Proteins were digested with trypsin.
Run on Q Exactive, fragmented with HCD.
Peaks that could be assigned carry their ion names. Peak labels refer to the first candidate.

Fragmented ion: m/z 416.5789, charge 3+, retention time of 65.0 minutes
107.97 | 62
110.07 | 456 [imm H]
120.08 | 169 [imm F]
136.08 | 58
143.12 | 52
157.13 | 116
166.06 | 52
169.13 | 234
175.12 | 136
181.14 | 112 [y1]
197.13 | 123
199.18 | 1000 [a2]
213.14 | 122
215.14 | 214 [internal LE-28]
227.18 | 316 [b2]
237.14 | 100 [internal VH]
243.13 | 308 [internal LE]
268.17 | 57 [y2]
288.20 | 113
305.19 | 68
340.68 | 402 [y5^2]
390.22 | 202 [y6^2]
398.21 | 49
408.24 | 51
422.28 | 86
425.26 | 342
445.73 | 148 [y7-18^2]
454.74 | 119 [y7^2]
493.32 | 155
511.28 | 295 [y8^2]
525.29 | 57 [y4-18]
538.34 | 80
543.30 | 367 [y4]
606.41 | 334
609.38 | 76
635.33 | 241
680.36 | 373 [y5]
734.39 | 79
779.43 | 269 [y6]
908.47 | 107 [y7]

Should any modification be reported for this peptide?
Yes, modified as follows: a heavy SILAC label on R10.

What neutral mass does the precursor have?
(m/z − 1.00728) × 3 = 1246.715 Da.

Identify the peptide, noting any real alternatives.
LILEVHQFSR(+6.02) - 0.99

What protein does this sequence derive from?
Spectrin beta chain, non-erythrocytic 1 (SPTBN1, Q01082), residues 2015 to 2024.

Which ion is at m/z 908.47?
The ion at m/z 908.47 is y7, corresponding to the last 7 residues (EVHQFSR), charge 1+.

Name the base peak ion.
mz=199.18; ion=a2; description=the first 2 residues (LI), charge 1+, minus CO

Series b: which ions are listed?
b2.